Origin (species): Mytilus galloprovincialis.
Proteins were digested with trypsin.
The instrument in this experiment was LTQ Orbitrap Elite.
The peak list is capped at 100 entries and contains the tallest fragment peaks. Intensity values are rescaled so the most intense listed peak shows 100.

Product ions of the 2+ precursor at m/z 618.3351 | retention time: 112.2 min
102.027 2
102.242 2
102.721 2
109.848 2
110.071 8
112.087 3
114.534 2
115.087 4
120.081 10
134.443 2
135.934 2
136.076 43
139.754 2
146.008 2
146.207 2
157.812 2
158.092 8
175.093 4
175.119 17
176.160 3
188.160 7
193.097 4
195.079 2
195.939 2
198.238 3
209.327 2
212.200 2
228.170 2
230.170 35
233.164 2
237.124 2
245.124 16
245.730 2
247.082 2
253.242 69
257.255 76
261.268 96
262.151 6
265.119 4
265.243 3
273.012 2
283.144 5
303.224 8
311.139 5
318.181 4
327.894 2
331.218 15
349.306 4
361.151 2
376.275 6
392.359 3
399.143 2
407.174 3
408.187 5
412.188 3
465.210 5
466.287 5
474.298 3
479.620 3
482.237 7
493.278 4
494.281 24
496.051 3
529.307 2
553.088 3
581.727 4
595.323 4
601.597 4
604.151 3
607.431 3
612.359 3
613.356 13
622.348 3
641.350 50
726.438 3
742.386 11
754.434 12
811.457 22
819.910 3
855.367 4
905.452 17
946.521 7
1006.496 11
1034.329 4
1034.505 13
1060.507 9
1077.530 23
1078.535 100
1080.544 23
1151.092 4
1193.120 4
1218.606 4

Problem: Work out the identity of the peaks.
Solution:
  175.119 y1 +R
  262.151 y2 +S
  482.237 y4 +GY
  595.323 y5 +I
  742.386 y6 +F
  905.452 y7 +Y
  331.218 b1 +[TMT6plex]-T
  494.281 b2 +Y
  641.350 b3 +F
  754.434 b4 +I
  811.457 b5 +G
  158.092 y1-17
  245.124 y2-17
  408.187 y3-17
  465.210 y4-17
  303.224 a1
  466.287 a2
  613.356 a3
  726.438 a4
  318.181 FIG internal
  112.087 immonium R-17
  120.081 immonium F
  136.076 immonium Y
  230.170 intact tag

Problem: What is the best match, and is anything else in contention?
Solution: [TMT6plex]-TYFIGYSR
Estimated probability: 99%
Other possibilities: n/a